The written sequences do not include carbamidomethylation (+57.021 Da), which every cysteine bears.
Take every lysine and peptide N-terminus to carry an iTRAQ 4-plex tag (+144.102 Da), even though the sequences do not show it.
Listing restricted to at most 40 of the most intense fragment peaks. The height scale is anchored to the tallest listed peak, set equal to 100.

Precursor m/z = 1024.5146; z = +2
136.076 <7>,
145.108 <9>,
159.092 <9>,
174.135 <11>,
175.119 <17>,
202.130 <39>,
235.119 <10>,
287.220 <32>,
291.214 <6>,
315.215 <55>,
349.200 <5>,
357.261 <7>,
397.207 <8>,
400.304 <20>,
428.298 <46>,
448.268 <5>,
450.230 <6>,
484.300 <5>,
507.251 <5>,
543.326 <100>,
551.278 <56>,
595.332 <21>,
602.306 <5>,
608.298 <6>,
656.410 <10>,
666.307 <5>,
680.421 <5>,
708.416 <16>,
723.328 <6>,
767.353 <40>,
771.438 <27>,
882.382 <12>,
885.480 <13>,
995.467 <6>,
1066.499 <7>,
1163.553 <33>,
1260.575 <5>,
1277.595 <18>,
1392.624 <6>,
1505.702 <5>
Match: GLLDLDNPALDTDTSSTR (99%)
Modified residues: only the fixed ones; Molecular formula: C82[13C]3H142N23[15N]O34; Monoisotopic mass: 2047.0191 Da; From protein: Fibronectin type III domain-containing protein 8 (Fndc8, Q9D2H8); Order not fixed by the main ion series: S15-T17
Assignments:
y1 175.119
y4 450.230
y5 551.278
y6 666.307
y7 767.353
y8 882.382
y9 995.467
y10 1066.499
y11 1163.553
y12 1277.595
y13 1392.624
y14 1505.702
b1 202.130
b2 315.215
b3 428.298
b4 543.326
b5 656.410
b6 771.438
b7 885.480
y12-NH3 1260.575
a1 174.135
a2 287.220
a3 400.304
int PALD 397.207
intact tag 145.108

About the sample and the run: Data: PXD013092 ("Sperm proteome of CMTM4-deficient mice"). Sample source (organism): Mus musculus. Conditions of this sample: material: sperm; itraq mix: Cmtm4 knockout and wild type. Protease used: trypsin. Mass spectrometer used: Q Exactive.